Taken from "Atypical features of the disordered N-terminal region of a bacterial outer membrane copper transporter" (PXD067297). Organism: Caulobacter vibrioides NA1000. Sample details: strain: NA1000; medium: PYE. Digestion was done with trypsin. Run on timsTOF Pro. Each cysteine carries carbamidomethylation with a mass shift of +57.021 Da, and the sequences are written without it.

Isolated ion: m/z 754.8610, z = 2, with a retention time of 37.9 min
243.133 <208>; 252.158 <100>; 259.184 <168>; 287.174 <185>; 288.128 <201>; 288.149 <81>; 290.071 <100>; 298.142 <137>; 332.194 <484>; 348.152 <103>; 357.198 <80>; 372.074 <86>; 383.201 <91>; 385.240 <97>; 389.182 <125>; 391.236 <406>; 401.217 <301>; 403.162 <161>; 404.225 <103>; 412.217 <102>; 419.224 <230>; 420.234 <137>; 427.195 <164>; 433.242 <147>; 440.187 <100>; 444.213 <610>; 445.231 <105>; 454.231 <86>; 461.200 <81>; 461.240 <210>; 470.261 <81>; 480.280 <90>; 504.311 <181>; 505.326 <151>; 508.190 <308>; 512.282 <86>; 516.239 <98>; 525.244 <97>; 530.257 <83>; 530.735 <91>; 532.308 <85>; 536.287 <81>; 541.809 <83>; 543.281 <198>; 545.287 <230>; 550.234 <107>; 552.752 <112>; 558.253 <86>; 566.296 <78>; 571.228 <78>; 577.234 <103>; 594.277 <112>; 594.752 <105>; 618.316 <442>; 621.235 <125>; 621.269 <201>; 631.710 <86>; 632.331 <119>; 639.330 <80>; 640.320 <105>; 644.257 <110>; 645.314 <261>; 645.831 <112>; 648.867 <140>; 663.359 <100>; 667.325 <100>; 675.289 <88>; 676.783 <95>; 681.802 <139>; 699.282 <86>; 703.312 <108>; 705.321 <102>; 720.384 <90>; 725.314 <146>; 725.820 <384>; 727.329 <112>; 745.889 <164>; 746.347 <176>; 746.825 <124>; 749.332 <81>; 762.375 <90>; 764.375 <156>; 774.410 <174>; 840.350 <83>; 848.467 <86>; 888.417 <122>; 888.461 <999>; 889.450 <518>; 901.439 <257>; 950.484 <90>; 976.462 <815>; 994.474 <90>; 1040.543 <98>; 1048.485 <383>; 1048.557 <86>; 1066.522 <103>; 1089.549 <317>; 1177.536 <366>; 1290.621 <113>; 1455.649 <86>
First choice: AFIECPTFVGPDR
Confidence: 99%
PTMs: only the fixed ones; Calculated monoisotopic mass: 1507.7129 Da; Explained intensity: 28%; Backbone bonds with an ion: 6 of 12; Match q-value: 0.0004; Protein match: Single domain receiver protein CleA (cleA, A0A0H3C5X2); Organism: Caulobacter vibrioides; Precursor neutral mass: 1507.707 Da; Stretches of unproven order: A1-F2, P6-F8, G10-R13
Peak annotations:
332.19: b3
401.22: internal FVGP
403.16: internal IEC
427.20: y4-NH3
433.24: a4
444.21: y4
461.24: b4
516.24: y9-NH3++
543.28: y5
550.23: internal FIEC
621.27: b5
746.35: prec-NH3++
888.46: y8
1048.49: y9
1177.54: y10
1290.62: y11
Apparently also in the isolation window: FASIISDGVADGSIR [z=2] - b5 532.31, y6 618.32, y8 774.41, y10 976.46, y11 1089.55